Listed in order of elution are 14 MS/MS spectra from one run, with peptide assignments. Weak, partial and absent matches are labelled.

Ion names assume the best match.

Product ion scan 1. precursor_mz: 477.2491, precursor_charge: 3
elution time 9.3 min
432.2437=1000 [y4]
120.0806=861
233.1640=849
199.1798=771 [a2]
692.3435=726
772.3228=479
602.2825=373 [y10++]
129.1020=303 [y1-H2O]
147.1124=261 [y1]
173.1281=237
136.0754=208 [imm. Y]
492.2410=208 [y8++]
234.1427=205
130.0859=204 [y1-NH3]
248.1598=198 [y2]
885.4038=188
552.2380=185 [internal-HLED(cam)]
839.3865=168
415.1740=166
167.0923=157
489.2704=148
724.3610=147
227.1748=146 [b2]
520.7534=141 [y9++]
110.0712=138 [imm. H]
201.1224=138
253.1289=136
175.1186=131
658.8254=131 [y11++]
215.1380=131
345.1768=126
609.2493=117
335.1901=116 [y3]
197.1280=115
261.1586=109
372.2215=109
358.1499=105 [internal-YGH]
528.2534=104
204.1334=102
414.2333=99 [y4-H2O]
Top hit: IIYGHLED(cam)PSTK [0.25] or IIYGH(cam)LEDPSTK [0.25] or IIYGHLE(cam)DPSTK [0.20] or another sequence or form [0.30]
The site of the modification is ambiguous.

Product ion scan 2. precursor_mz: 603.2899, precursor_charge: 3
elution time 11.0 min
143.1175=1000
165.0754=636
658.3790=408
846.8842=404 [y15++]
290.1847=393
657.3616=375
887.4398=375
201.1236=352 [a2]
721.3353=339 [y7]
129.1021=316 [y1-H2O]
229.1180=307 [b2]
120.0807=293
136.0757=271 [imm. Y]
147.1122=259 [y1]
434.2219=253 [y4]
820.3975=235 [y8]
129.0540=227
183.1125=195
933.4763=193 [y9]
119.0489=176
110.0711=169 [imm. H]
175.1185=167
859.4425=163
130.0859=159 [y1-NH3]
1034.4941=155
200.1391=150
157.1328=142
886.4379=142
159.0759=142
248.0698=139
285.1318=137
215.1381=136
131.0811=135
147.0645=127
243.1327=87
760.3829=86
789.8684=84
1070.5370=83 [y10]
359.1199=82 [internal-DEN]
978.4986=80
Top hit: IDENYTHLVATDGTEK picked at isotope +2 [0.98]

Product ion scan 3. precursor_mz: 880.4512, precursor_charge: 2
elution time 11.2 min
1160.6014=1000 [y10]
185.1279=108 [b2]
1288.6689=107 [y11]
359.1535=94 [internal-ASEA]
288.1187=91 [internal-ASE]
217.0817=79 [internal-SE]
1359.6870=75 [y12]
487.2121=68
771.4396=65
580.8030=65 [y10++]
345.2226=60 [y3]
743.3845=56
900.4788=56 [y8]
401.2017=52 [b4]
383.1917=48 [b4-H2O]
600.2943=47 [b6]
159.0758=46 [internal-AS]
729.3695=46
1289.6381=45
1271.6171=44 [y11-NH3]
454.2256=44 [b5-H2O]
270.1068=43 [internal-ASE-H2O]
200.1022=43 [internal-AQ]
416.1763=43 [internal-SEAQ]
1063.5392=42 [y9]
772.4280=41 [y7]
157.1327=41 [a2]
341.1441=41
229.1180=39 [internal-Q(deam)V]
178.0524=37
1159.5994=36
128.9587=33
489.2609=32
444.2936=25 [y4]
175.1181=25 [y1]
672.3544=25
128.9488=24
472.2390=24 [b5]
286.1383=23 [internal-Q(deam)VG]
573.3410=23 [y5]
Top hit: IASEAQPYQAQQ(deam)VGIR [0.70] or IASEAQPYQAQ(deam)QVGIR [0.15] or IASEAQPYQ(deam)AQQVGIR [0.10]
The site of the modification is ambiguous.

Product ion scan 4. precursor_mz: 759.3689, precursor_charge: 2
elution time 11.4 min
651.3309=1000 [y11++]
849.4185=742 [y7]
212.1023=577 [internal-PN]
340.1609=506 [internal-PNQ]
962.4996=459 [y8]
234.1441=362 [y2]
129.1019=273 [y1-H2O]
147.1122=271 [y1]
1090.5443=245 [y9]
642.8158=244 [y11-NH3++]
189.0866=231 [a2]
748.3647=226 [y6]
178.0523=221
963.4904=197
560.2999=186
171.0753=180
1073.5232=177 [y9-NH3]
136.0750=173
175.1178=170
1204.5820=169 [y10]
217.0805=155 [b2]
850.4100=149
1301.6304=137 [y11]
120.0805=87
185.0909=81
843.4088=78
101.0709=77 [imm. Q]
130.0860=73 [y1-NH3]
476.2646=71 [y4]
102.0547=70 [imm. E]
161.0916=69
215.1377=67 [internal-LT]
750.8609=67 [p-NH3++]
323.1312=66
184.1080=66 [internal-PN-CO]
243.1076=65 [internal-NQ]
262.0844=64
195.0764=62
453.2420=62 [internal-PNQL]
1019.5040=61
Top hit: TDPNQLTEE(me)EISK [0.45] or TDPNQLTE(me)EEISK [0.40] or TDPNQLTEEE(me)ISK [0.05]
The site of the modification is ambiguous.

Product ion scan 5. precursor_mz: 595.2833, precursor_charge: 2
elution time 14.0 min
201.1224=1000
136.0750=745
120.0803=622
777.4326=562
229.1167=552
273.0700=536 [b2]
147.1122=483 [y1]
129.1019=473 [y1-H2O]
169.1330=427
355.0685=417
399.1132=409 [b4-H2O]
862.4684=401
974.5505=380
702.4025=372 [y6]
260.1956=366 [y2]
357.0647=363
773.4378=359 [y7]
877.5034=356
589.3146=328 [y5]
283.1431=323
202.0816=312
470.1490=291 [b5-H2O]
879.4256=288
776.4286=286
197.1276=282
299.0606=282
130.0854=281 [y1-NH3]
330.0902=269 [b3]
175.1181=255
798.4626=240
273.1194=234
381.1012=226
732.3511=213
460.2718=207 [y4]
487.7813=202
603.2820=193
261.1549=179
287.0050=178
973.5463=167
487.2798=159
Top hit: (fo)-EDGSAIEAEIK [0.90]

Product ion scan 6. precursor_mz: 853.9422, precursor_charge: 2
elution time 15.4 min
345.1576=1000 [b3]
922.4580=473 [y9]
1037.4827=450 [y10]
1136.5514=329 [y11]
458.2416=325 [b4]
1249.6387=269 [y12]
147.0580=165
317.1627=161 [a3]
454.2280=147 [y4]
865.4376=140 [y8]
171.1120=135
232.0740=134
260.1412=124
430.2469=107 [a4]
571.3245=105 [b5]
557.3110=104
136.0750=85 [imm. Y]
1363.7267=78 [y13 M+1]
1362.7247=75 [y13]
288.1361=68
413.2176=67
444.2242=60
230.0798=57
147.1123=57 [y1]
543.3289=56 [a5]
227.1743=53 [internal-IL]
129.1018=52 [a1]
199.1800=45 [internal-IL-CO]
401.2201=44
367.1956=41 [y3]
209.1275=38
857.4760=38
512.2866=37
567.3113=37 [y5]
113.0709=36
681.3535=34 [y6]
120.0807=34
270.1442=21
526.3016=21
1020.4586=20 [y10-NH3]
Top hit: (carb)-IGMILVDGPSNISGYK [0.70] or another sequence or form [0.30]

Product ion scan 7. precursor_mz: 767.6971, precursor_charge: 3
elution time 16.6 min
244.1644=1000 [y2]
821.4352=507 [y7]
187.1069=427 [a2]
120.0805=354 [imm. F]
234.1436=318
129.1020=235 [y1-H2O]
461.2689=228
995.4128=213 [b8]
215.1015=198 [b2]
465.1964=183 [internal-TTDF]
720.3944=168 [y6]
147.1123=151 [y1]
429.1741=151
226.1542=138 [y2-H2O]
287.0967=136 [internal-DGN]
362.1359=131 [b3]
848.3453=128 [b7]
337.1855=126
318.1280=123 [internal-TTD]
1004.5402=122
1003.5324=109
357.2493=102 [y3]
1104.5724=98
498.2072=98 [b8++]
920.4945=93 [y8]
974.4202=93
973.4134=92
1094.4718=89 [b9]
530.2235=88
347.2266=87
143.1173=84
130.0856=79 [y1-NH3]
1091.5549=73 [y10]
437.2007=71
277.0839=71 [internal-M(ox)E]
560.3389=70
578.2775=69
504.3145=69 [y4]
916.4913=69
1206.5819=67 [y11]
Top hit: DVM(ox)ENKDFVDGNVTTDFIPK picked at isotope +1 [0.99]

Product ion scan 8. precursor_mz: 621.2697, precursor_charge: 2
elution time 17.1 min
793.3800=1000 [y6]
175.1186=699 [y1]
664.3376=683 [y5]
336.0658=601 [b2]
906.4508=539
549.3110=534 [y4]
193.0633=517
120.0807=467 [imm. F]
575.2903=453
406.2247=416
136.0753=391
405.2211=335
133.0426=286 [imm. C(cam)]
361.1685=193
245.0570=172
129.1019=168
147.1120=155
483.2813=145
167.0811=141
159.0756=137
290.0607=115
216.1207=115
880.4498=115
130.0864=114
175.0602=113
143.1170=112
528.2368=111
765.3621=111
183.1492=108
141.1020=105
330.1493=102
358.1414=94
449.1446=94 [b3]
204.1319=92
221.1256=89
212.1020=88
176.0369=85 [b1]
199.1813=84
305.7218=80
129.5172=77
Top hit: (fo)-M(ox)C(cam)LEDFNIR [0.90]

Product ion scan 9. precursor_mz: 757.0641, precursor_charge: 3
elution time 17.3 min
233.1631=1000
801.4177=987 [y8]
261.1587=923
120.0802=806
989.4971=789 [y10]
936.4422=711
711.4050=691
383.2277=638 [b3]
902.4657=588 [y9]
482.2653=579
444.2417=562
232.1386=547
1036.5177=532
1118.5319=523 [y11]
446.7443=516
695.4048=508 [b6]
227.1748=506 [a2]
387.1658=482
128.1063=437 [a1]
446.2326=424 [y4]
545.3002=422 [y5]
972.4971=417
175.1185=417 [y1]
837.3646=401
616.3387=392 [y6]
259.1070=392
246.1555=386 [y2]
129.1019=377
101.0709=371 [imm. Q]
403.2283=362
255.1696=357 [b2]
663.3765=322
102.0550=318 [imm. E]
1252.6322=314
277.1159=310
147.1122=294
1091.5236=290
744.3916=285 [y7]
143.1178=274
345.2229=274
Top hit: (ac)-LVQLQAQSAAVESTGQAVAEAR [0.85] or another sequence or form [0.15]

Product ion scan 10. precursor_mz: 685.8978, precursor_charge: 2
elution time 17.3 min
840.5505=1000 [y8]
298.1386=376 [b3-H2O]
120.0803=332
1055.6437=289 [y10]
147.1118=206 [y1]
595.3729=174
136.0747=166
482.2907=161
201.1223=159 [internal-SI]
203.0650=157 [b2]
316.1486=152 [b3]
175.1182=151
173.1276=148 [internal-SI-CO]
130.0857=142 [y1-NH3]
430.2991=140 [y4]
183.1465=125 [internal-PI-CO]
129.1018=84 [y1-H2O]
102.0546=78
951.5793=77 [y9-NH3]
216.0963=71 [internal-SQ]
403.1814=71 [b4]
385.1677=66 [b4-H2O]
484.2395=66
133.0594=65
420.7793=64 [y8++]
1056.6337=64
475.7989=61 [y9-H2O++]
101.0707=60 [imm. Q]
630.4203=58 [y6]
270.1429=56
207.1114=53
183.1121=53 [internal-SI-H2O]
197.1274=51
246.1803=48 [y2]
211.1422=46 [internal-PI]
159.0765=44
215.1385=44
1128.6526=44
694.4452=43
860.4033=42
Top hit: N(deam)SISQPISLALVK [0.98]

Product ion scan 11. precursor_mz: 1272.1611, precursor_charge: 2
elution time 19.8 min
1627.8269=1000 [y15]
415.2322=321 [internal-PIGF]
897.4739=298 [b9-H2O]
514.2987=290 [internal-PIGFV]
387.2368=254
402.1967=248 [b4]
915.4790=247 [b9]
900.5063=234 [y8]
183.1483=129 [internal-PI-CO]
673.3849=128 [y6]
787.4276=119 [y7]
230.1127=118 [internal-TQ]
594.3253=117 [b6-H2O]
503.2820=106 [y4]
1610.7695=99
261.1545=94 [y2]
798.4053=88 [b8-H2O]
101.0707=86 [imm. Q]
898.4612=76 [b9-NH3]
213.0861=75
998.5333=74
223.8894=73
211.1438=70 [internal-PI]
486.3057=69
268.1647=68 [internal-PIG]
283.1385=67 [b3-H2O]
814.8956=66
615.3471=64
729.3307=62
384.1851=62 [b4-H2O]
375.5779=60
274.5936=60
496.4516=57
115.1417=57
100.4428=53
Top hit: ATQTPIGFVPSNNSIDLNGLEINK picked at isotope +1 [0.90]

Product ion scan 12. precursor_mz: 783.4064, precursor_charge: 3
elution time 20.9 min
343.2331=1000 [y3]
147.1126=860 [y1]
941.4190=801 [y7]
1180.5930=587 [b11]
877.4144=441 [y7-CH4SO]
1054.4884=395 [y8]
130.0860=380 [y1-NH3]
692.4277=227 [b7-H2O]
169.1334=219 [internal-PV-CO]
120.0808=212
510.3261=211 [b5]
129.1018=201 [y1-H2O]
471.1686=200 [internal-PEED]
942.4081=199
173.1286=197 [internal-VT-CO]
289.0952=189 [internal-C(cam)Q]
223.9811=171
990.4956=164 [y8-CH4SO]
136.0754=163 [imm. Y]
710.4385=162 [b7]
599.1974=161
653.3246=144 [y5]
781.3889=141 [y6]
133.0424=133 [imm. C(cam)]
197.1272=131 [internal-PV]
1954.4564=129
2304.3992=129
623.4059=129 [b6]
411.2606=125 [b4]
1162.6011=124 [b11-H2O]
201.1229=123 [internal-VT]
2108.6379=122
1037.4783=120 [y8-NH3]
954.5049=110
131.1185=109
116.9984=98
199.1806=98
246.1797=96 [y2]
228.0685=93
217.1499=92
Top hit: IPVTVLSPEEDLLC(cam)QYM(ox)PVK picked at isotope +1 [0.99]

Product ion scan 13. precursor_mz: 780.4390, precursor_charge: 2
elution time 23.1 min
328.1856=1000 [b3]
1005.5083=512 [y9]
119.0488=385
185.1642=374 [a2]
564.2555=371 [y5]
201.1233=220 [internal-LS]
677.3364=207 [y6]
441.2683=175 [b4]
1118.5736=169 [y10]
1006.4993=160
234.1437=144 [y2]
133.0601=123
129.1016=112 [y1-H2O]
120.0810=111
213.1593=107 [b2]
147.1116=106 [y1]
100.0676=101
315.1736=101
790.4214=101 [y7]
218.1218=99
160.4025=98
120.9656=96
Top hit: LVDILSQLLNTDSK picked at isotope +1 [0.99]

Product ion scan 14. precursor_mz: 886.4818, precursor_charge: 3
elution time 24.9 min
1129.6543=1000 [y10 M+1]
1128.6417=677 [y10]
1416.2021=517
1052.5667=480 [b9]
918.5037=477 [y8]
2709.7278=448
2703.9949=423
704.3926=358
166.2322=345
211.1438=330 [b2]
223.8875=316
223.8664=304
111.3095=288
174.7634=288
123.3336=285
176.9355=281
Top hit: LPVQEPFQITM(ox)GGLPLTLVDTLEK picked at isotope +2 [0.60] or another sequence or form [0.40]

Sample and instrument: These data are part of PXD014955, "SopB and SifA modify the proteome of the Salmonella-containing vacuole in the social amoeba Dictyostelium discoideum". Organisms in this study: Dictyostelium discoideum and Salmonella enterica subsp. enterica serovar Typhimurium str. 14028S. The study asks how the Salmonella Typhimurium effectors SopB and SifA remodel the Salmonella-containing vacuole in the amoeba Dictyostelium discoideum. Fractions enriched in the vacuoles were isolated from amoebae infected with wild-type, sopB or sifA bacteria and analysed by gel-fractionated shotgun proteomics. enzyme=trypsin. The instrument in this experiment was Q Exactive; ions were fragmented by HCD.